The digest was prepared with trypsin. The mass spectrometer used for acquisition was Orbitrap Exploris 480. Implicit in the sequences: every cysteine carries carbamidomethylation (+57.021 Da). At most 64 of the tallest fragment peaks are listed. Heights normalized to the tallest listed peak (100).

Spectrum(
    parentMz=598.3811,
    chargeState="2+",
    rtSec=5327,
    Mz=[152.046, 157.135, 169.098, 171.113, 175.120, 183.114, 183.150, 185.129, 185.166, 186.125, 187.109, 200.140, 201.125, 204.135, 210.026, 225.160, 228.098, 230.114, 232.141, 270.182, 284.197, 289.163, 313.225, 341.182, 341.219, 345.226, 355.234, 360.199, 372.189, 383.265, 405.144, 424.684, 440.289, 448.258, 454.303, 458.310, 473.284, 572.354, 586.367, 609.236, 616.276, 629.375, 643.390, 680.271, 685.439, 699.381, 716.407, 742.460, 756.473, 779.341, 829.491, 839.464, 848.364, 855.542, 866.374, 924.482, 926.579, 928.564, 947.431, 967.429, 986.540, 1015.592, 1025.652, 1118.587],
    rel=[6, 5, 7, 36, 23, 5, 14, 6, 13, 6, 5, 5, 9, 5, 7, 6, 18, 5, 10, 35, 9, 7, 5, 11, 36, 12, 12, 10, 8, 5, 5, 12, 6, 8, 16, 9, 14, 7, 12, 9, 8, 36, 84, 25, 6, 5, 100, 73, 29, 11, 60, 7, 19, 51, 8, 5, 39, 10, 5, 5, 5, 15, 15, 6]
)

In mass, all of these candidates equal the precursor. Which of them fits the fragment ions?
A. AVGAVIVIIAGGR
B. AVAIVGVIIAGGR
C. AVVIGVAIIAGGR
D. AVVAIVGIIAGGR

Candidate D: AVVAIVGIIAGGR. Matched fragment ions of the b and y series: 9 for A, 12 for B, 13 for C and 15 for D.

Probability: 99%
Explained peaks: 157.135 internal-AI-CO; 171.113 b2; 175.120 y1; 185.129 internal-AI; 232.141 y2; 270.182 b3; 284.197 internal-VAI; 289.163 y3; 313.225 a4; 341.219 b4; 355.234 internal-GIIA; 360.199 y4; 383.265 internal-VVAI; 454.303 b5; 473.284 y5; 586.367 y6; 643.390 y7; 742.460 y8; 855.542 y9; 926.579 y10; 1025.652 y11
Probable second peptide in the scan: AM(+15.99)GEFGAVSVISGNIIGR (3+), giving 345.226 y3; 405.144 b4; 458.310 y4; 572.354 y5; 609.236 b6; 629.375 y6; 680.271 b7; 716.407 y7; 779.341 b8; 829.491 y8; 866.374 b9; 928.564 y9; 1015.592 y10